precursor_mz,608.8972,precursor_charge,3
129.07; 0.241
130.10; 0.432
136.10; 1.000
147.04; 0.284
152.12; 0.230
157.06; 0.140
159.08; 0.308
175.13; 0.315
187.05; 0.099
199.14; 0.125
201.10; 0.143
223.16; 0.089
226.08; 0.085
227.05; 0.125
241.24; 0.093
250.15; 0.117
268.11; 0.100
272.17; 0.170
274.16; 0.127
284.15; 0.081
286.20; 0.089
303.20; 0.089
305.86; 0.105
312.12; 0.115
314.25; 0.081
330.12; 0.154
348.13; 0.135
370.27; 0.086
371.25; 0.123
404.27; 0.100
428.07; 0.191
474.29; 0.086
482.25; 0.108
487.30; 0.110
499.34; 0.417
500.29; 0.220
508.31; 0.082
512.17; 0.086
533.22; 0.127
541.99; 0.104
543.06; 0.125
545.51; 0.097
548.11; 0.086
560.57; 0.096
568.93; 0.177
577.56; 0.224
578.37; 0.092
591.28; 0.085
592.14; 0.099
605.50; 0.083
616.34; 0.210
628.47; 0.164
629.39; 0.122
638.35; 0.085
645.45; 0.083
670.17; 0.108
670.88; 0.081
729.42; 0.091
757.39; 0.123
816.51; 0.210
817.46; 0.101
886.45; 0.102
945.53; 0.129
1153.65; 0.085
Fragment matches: y1+ +K (147.04); y2+ +R (303.20); y4+ +PV (499.34); y5+ +E (628.47); y6+ +E (757.39); y7+ +E (886.45); y8++ +E (508.31); y9++ +S[Phospho] (592.14); b2+ +SS (175.13); y1-NH3+ (130.10); y2-NH3+ (286.20); b2-H2O+ (157.06); b3-H2O+ (272.17); imm W (159.08)
Ranked matches:
1. SSDWS[Phospho]S[Phospho]EEEEPVRK (0.35)
2. SS[Phospho]DWSS[Phospho]EEEEPVRK (0.35)
3. S[Phospho]SDWSS[Phospho]EEEEPVRK (0.20)
Localization is not certain.
Measured neutral mass: 1823.670 Da

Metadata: The analysed material came from Mus musculus. Acquisition instrument: Orbitrap Fusion Lumos. Low-resolution MS/MS; allow 0.5 m/z on fragment masses.